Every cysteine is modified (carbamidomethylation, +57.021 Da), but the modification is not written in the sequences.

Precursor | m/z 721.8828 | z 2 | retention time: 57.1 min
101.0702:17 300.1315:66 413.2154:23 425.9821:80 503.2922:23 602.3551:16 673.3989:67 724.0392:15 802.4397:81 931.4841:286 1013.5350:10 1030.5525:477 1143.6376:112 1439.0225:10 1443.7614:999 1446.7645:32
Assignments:
  503.2922 y4
  602.3551 y5 +V
  673.3989 y6 +A
  802.4397 y7 +E
  931.4841 y8 +E
  1030.5525 y9 +V
  1143.6376 y10 +I
  300.1315 b3 +GNQ
  413.2154 b4 +I
  1013.5350 y9-NH3
  101.0702 immonium Q
Call: GNQIVEEAVEKAR - 0.99
Modifications: none | Elemental formula: C60H103N19O22 | Explained intensity: 51% | Bonds covered: 7 of 12 | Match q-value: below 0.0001 | Precursor neutral mass: 1441.751 Da | Order not shown by the fragments: G1-Q3, E10-R13

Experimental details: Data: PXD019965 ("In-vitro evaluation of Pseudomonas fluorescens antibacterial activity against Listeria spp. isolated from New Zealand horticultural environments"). The specimen is from Pseudomonas fluorescens. Recorded for this sample: material: cells; medium: BHI broth; time: 24 h growth; extract: whole-cell lysate, tryptic digest. Cleavage enzyme: trypsin. Mass spectrometer: TripleTOF 6600.